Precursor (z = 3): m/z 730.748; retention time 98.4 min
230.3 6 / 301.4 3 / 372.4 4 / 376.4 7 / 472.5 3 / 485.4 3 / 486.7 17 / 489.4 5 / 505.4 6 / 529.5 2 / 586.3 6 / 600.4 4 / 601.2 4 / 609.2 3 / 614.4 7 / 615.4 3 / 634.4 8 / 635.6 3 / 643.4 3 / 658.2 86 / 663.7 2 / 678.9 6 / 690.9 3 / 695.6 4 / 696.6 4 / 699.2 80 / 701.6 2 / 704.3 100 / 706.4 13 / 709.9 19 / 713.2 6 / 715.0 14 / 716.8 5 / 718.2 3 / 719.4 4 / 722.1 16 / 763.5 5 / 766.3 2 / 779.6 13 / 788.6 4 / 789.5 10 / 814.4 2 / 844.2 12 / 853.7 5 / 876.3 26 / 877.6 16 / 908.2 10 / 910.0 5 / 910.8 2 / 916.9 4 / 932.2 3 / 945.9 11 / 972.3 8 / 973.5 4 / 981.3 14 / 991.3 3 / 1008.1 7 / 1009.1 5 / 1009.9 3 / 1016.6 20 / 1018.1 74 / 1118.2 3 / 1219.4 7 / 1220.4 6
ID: [+229.1629]-AALEK[+229.1629]PMDLEEEK[+229.1629], 0.99
PTMs: a TMT 6/10/11-plex tag on the N-terminus, a TMT 6/10/11-plex tag on K5 and a TMT 6/10/11-plex tag on K13; Formula: C88[13C]12H167N18[15N]3O30S; Explained intensity: 28%; Measured neutral mass: 2189.222 Da
Annotated peaks: 376.4 y1, 505.4 y2, 634.4 y3, 763.5 y4, 876.3 y5, 853.7 y10²⁺, 910.0 y11²⁺, 945.9 y12²⁺, 301.4 b1, 372.4 b2, 485.4 b3, 614.4 b4, 486.7 b5²⁺, 600.4 b7²⁺, 658.2 b8²⁺, 908.2 b12²⁺, 615.4 b4 M+1

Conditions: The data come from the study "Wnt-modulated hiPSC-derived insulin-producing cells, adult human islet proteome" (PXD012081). Sample origin: Homo sapiens. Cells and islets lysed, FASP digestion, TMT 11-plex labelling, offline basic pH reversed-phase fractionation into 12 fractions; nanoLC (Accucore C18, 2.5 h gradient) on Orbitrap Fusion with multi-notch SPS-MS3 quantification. Experimental condition: run type: fraction series; material: hiPSC-derived pancreatic endocrine cells and adult pancreatic islets (mixed in TMT pool); extract: basic pH reversed-phase peptide fraction. Proteins were digested with trypsin. MS2 spectra: CID, acquired on Orbitrap Fusion. MS2 resolution: low (0.5 m/z tolerance).